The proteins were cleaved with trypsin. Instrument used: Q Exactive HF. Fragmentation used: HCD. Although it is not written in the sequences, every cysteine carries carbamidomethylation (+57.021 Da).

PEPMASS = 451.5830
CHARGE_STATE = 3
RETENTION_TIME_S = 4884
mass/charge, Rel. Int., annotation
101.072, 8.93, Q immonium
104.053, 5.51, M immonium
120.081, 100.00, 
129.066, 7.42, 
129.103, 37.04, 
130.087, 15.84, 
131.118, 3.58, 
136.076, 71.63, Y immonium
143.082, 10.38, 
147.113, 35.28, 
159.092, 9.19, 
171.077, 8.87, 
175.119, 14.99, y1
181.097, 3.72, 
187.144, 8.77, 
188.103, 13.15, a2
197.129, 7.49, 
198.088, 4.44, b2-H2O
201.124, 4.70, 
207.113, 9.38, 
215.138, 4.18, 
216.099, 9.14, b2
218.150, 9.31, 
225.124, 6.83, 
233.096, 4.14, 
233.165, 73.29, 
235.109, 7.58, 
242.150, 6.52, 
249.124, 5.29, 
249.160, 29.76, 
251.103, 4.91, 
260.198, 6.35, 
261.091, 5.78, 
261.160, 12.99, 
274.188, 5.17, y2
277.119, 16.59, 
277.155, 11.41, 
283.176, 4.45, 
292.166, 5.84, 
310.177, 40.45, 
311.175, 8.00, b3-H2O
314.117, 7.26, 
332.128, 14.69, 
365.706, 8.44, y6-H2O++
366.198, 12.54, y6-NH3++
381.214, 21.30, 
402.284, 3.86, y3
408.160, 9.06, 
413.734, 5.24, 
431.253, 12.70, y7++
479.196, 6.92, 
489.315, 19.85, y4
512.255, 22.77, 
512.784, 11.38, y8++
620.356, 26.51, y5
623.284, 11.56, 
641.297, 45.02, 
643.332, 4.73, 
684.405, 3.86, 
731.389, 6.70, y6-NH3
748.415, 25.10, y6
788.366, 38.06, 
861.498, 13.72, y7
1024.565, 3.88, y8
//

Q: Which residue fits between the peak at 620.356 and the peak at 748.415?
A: Gap: 128.059 | Match: glutamine (Q) | Residue mass: 128.059

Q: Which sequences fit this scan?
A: NTLYLQMSKVR [firm, 99%]